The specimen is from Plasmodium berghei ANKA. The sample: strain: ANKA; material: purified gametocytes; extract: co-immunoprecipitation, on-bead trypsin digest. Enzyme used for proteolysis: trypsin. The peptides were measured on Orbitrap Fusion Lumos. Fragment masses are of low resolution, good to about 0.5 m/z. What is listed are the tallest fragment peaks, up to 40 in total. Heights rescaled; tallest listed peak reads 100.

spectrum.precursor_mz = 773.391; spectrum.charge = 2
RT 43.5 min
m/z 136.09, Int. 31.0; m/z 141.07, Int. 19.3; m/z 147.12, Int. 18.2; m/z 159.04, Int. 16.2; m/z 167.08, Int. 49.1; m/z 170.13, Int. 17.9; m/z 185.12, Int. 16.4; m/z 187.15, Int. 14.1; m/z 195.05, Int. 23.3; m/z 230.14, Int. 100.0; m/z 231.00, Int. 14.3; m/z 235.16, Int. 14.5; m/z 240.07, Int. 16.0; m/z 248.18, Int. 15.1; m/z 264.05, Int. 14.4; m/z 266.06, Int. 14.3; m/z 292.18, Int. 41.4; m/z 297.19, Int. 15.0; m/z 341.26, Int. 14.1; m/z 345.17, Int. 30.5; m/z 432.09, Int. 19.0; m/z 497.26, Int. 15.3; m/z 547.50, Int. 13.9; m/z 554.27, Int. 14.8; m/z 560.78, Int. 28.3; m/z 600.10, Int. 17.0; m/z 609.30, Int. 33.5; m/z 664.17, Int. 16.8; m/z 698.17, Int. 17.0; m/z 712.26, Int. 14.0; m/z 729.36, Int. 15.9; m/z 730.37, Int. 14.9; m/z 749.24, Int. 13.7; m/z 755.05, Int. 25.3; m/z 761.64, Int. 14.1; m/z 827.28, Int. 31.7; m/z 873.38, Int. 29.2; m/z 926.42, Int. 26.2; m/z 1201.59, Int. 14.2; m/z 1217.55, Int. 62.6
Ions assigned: 230.14 b2, 1217.55 y10, 609.30 y10(2+), 827.28 y7, 136.09 immonium Y, 345.17 y3, 560.78 y9(2+), 926.42 y8, 432.09 y4, 147.12 y1, 664.17 y6, 248.18 y2, 1201.59 b10
Candidates, best first: {"TQVPH[Carbamidomethyl]VYTMSPTK": "90%"}
Bond coverage: 10 of 12
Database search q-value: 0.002
Neutral mass: 1544.767 Da